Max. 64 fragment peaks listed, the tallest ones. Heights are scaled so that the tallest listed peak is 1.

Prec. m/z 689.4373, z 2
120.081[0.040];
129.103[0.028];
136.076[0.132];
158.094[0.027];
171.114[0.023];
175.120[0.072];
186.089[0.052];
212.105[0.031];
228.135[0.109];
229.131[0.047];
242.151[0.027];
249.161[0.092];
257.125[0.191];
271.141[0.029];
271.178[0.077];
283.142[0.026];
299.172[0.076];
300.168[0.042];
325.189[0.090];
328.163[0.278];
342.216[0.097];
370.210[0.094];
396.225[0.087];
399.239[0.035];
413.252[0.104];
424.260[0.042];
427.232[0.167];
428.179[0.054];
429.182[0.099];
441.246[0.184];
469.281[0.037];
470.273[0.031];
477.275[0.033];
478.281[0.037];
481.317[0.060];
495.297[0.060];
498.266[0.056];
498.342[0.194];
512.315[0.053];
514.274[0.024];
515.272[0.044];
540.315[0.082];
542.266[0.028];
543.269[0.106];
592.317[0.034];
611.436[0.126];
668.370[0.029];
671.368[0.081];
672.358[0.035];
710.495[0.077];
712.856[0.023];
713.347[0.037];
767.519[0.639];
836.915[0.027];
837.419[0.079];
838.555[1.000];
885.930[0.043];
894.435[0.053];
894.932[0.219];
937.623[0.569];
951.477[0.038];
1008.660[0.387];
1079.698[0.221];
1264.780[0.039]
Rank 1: IGGAAAVAGVIPLLR, very high, 99%
PTMs: none
Molecular formula: C63H112N18O16
Calculated monoisotopic mass: 1376.8504 Da
Precursor error: +7.0 ppm
Share of listed intensity explained: 63%
Cleavages seen: 11 of 14
Source protein: PBS lyase HEAT domain protein repeat-containing protein (DVU_2077, Q72AC0)
Position in protein: 60-74
Organism: Nitratidesulfovibrio vulgaris
Residues whose order the peaks leave open: V10-I11, P12-L14
Peaks accounted for:
  838.56 y8
  767.52 y7
  937.62 y9
  1008.66 y10
  1079.70 y11
  498.34 y4
  257.13 internal GGAA
  441.25 b6
  228.14 b3
  413.25 a6
  342.22 a5
  370.21 b5
  540.32 b7
  271.18 y2-NH3
  710.50 y6
  299.17 b4
  175.12 y1
  481.32 y4-NH3
  186.09 internal GGA
  1264.78 y14
  668.37 b9
  271.14 internal GAAA
  158.09 y1-NH3
  242.15 internal AAV
  171.11 b2

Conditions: Species in the dataset: Nitratidesulfovibrio vulgaris str. Hildenborough and Methanococcus maripaludis S2. Sample details: material: whole cells; medium: CCMA medium, anaerobic, 37 °C; time: stationary phase. Proteins were cut into peptides with trypsin. Setup: Orbitrap Exploris 480, HCD.